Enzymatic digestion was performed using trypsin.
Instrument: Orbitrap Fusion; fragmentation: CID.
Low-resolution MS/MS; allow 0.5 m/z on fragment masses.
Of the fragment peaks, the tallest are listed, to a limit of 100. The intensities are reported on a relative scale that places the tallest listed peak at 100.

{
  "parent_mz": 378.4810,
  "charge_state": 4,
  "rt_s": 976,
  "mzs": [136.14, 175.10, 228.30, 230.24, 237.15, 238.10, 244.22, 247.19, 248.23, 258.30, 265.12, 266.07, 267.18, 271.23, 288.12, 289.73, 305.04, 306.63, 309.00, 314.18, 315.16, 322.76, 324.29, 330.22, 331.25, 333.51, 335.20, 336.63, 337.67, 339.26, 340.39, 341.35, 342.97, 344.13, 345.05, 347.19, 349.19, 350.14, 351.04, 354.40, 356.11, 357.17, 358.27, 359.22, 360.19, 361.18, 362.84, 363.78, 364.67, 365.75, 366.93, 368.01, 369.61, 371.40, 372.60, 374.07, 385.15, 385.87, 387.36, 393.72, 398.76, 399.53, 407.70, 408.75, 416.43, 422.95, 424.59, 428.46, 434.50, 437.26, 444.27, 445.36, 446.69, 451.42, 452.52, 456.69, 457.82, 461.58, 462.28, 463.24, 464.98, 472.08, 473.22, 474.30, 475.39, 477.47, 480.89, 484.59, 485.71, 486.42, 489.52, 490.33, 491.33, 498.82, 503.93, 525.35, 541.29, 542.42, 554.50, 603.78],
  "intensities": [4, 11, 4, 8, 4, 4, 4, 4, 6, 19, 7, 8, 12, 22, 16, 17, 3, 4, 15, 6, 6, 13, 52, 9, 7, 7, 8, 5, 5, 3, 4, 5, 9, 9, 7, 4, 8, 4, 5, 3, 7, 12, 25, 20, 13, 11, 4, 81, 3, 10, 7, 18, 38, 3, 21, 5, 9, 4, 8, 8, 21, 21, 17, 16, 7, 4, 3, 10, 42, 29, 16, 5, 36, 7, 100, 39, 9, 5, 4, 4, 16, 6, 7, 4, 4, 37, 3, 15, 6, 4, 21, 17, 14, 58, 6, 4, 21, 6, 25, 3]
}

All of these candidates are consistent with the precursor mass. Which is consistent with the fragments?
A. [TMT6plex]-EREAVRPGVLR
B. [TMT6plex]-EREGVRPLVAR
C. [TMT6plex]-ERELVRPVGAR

A, [TMT6plex]-EREAVRPGVLR.

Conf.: confident, 99%
Peak identities:
m/z 175.10: y1+
m/z 258.30: b2++
m/z 271.23: y5++ or y2-NH3+
m/z 288.12: y2+
m/z 322.76: b3++
m/z 324.29: b6+++
m/z 349.19: y6++
m/z 358.27: b4++
m/z 387.36: y3+
m/z 398.76: y7++ or b5-H2O++
m/z 407.70: b5++
m/z 434.50: y8++
m/z 444.27: y4+
m/z 445.36: y4+ isotope
m/z 446.69: b10+++
m/z 498.82: y9++
m/z 541.29: y5+
m/z 542.42: y5+ isotope